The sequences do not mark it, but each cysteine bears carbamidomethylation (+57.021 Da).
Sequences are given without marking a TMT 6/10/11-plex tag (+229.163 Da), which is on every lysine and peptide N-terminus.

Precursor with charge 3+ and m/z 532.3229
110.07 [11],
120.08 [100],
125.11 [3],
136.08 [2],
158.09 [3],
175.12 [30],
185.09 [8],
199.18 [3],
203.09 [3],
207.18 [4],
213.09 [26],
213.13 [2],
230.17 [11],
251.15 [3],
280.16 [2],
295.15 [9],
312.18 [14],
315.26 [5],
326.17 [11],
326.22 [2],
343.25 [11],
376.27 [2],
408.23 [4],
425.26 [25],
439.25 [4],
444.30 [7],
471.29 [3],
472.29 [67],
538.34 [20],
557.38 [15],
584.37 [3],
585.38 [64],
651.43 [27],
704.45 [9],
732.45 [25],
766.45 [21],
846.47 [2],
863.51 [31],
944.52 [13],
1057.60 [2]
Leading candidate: LELFPDLLIHR (0.99)
Chemical formula: C73[13C]4H124N17[15N]O18
Calculated mass: 1593.9446 Da
Error: +1.5 ppm
Share of listed intensity explained: 96%
Bonds covered: 10 of 10
Source protein: HECT-type E3 ubiquitin transferase (NEMVEDRAFT_v1g170394, A7SGI6)
Position in protein: 2286-2296
Neutral mass: 1593.947 Da
Residues the ladder does not order: none
Ions assigned: F immonium = 120.08, b2 = 472.29, b3 = 585.38, y7 = 863.51, y1 = 175.12, y5 = 651.43, internal PD = 213.09, y3 = 425.26, b4 = 732.45, y6 = 766.45, y4 = 538.34, a3 = 557.38, y2 = 312.18, b6 = 944.52, cleaved tag = 230.17, b1 = 343.25, H immonium = 110.07, internal PDL = 326.17, y2-NH3 = 295.15, a4 = 704.45, internal PD-CO = 185.09, a2 = 444.30, a1 = 315.26, internal PDLL = 439.25, y3-NH3 = 408.23, internal IH = 251.15, y1-NH3 = 158.09, y3++ = 213.13, b7 = 1057.60, y7-NH3 = 846.47, y5++ = 326.22

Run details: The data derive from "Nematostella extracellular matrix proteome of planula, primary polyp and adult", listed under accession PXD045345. Species of origin: Nematostella vectensis. The sample: material: decellularized mesoglea (extracellular matrix). enzyme=trypsin. MS/MS acquired on Q Exactive.